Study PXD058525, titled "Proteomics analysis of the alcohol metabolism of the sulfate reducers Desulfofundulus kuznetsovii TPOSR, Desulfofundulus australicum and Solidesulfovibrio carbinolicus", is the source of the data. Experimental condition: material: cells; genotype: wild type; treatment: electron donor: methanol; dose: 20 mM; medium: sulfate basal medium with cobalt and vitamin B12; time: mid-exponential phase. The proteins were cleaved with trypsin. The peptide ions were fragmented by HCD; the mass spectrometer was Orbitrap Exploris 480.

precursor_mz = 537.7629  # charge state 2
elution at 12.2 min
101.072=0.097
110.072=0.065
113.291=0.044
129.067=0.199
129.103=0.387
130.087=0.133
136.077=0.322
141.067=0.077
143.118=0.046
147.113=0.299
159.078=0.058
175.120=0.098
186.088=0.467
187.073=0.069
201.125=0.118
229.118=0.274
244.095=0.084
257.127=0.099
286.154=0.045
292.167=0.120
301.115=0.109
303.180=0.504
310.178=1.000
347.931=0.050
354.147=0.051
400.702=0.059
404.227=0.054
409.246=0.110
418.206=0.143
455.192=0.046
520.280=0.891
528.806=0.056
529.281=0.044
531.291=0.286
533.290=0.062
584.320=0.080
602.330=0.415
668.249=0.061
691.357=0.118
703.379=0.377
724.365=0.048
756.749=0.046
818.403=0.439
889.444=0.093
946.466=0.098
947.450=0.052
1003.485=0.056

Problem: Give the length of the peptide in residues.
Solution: 11 residues in total.

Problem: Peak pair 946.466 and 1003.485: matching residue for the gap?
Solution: Subtraction gives 57.019, which matches the residue mass of glycine (G) (57.021).

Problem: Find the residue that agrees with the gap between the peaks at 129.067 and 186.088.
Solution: The match is glycine (G): gap 57.021, residue mass 57.021.

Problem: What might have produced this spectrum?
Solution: AGGADTALN[Deamidated]QR
Match probability: 99%
Not ruled out: none in contention

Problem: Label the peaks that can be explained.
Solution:
* 101.072 = a2
* 129.067 = b2
* 159.078 = internal-AD-CO
* 175.120 = y1
* 186.088 = b3
* 187.073 = internal-AD
* 201.125 = internal-LN[Deamidated]-CO
* 229.118 = internal-LN[Deamidated]
* 244.095 = internal-N[Deamidated]Q
* 257.127 = b4
* 286.154 = y2-NH3
* 301.115 = internal-GGAD
* 303.180 = y2
* 354.147 = b5-H2O
* 400.702 = y7-H2O²⁺
* 418.206 = y3
* 455.192 = b6-H2O
* 531.291 = y4
* 602.330 = y5
* 703.379 = y6
* 818.403 = y7
* 889.444 = y8
* 946.466 = y9
* 1003.485 = y10

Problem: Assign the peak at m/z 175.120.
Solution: That peak, m/z 175.120, is y1: the last residue (R), charge 1+.

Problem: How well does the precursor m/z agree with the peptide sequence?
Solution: Computed m/z 537.7624, giving +1.0 ppm error.

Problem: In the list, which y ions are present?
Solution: y1, y2, y3, y4, y5, y6, y7, y8, y9 and y10.